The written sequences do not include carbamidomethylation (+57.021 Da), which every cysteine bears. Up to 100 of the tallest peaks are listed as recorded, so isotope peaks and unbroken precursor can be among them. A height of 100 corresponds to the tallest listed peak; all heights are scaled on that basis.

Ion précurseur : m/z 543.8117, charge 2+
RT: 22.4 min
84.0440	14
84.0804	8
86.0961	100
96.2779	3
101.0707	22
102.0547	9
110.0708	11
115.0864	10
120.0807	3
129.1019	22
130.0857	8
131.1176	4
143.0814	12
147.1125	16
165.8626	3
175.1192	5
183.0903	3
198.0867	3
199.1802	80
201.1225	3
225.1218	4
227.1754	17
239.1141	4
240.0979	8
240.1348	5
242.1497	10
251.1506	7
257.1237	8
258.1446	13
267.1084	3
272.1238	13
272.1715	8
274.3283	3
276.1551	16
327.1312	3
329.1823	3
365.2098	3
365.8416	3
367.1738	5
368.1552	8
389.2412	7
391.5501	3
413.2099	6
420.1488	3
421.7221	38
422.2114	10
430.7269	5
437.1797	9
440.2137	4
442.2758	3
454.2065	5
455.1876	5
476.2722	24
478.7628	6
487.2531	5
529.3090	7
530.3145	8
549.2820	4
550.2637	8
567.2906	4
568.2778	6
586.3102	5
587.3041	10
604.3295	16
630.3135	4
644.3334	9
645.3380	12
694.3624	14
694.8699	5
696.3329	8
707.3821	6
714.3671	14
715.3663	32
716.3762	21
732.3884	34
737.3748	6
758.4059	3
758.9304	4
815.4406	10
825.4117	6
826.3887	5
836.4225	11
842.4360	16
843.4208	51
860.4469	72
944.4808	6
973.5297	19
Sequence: LLQQQSIEK (confidence 99%)
Modifications: none
Bonds covered: 8 of 8
Neutral mass: 1085.609 Da
Order not fixed by the main ion series: none
Fragment matches: 84.0440 imm. E-H2O, 84.0804 imm. K-NH3, 86.0961 imm. L/I, 101.0707 imm. Q, 102.0547 imm. E, 129.1019 y(1)-H2O, 130.0857 y(1)-NH3, 147.1125 y(1), 199.1802 a(2), 201.1225 int(SI), 227.1754 b(2), 242.1497 int(LQ), 257.1237 int(QQ), 258.1446 y(2)-H2O, 276.1551 y(2), 329.1823 int(QSI), 389.2412 y(3), 421.7221 y(7)-H2O^2, 422.2114 y(7)-NH3^2, 430.7269 y(7)^2, 476.2722 y(4), 587.3041 y(5)-NH3, 604.3295 y(5), 715.3663 y(6)-NH3, 716.3762 y(6)-NH3 M+1, 732.3884 y(6), 842.4360 y(7)-H2O, 843.4208 y(7)-NH3, 860.4469 y(7), 973.5297 y(8)
Probable second peptide in the scan: AAEVADSAVPR (2+), giving 143.0814 b(2), 175.1192 y(1), 272.1238 b(3), 272.1715 y(2), 442.2758 y(4), 529.3090 y(5), 644.3334 y(6)

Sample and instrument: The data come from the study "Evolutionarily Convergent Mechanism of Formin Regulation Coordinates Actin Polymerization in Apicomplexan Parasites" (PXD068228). Sample origin: Toxoplasma gondii ME49. Experimental condition: strain: ME49; extract: in-gel tryptic digest. The enzyme used for digestion was trypsin. Spectra were acquired on Orbitrap Eclipse.